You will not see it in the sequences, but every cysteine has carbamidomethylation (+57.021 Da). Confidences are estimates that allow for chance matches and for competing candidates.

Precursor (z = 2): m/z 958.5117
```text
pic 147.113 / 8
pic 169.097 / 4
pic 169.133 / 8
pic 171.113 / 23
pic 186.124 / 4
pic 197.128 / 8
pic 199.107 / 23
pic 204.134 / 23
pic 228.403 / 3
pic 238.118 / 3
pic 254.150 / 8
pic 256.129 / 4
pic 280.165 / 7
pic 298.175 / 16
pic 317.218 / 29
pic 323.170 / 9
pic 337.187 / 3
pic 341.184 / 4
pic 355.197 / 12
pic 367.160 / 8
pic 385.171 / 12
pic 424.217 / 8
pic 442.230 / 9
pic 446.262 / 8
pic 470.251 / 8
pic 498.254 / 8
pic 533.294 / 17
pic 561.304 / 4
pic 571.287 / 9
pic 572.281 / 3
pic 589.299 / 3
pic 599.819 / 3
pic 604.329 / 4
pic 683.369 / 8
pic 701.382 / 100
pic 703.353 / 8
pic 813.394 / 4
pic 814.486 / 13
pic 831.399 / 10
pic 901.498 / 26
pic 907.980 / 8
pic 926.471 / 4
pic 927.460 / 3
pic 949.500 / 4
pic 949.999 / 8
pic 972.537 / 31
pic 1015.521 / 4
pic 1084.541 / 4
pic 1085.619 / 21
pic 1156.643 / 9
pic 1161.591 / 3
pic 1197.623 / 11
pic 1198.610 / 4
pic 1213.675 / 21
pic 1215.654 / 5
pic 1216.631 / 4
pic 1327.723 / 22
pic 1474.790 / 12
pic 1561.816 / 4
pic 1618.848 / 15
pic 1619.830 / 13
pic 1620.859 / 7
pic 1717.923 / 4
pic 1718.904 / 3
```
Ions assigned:
147.113: y1
169.097: internal-PA
169.133: internal-PV-CO
171.113: a2
186.124: y2-H2O
197.128: internal-PV
199.107: b2
204.134: y2
238.118: internal-PAS-H2O
254.150: internal-PVG
256.129: internal-PAS
280.165: b3-H2O
298.175: b3
317.218: y3
337.187: b4-H2O
341.184: internal-PVGS
355.197: b4
385.171: internal-PASE
424.217: b5-H2O
442.230: b5
446.262: y4
498.254: internal-PASEL
533.294: y5
561.304: a6
571.287: b6-H2O
589.299: b6
604.329: y6
683.369: y7-H2O
701.382: y7
813.394: b9-H2O
831.399: b9
901.498: y9
907.980: y19++
926.471: b10-H2O
927.460: b10-NH3
949.500: precursor-H2O++
949.999: precursor-NH3++
972.537: y10
1015.521: b11
1084.541: b12-H2O
1085.619: y11
1156.643: y12
1197.623: b13-H2O
1198.610: b13-NH3
1213.675: y13
1327.723: y14
1474.790: y15
1561.816: y16
1618.848: y17
1717.923: y18
Matches:
1. TPVGSFNGALASLPASELGK | 0.99
Modified residues: none
Precursor mass error: +2.0 ppm
Backbone bonds with an ion: 18 of 19
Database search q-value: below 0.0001
Taxon: Caulobacter vibrioides
Neutral mass: 1915.009 Da
Residues the ladder does not order: S12-L13

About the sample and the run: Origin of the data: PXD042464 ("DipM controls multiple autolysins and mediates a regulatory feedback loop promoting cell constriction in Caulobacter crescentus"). Species of origin: Caulobacter vibrioides. Sample details: strain: NA1000 derivative; material: cells; extract: anti-FLAG co-immunoprecipitation after formaldehyde crosslinking. Digestion enzyme: trypsin. Spectra from Q Exactive Plus, fragmentation method HCD.